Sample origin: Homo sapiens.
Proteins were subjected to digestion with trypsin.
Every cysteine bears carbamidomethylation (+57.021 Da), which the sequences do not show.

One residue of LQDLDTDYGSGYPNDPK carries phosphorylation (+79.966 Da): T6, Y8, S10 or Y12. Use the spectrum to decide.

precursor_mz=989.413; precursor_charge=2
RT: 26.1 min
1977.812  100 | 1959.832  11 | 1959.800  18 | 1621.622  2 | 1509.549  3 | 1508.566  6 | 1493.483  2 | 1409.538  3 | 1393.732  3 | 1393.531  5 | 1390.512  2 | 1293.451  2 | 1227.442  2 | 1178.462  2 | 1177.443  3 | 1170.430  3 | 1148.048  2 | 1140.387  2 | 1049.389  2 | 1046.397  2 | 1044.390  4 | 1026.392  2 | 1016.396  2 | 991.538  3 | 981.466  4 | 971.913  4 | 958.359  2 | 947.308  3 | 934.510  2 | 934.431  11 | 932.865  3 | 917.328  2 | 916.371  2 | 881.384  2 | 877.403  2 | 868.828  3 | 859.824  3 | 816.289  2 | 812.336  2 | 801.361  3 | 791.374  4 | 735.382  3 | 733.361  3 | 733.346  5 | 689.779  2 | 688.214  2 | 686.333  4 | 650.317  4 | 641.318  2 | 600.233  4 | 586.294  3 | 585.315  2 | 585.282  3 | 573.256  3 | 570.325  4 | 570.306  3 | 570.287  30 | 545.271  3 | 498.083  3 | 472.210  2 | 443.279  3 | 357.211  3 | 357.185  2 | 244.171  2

The modification is placed on Y8, which gives LQDLDTDY[+79.9663]GSGYPNDPK. There is a fit between b6+ at 686.333, b7+ at 801.361 and y10+ at 1177.443 and Y8, and none between b6+ at 686.333, b7+ at 801.361 and y10+ at 1177.443 and T6. When tested against y8+ at 877.403, y9+ at 934.431 and b8+ at 1044.390, the placement at Y8 holds and the placement at S10 does not. Agreement with y6+ at 733.346, y9+ at 934.431 and b8+ at 1044.390 is found for Y8 but not for Y12.

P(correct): 0.99
Assigned peaks: 570.287 [y5+], 585.282 [b5+], 686.333 [b6+], 733.346 [y6+], 801.361 [b7+], 859.824 [y15-H2O++], 868.828 [y15++], 877.403 [y8+], 932.865 [y16++], 934.431 [y9+], 1016.396 [a8+], 1026.392 [b8-H2O+], 1044.390 [b8+], 1170.430 [b10-H2O+], 1177.443 [y10+], 1227.442 [b11-H2O+], 1390.512 [b12-H2O+], 1393.531 [y12+], 1508.566 [y13+], 1621.622 [y14+], 1977.812 [precursor+]